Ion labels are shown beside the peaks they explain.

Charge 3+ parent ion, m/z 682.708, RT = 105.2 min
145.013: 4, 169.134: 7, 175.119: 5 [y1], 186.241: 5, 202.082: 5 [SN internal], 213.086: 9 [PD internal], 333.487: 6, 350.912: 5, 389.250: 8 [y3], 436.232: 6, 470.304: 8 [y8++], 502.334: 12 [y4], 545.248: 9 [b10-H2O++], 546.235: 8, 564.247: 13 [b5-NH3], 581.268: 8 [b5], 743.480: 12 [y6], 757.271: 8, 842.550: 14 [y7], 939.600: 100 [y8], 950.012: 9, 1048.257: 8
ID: QHDLSPDSNLPVQLLTIR, fairly confident
PTMs: none; Monoisotopic mass: 2045.0906 Da; Intensity explained: 76%; Source protein: E3 ubiquitin-protein ligase TM129 (Tmem129, Q8K304); Order taken from the database: Q1-S5, P6-L10, Q13-L14, T16-I17

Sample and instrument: The origin of the sample is Mus musculus. Conditions of this sample: strain: RENCA; tumor type: renal cancer; extract: membrane-enriched fraction. Enzymatic digestion was performed using trypsin. The spectra come from Q Exactive, and fragmentation was by HCD.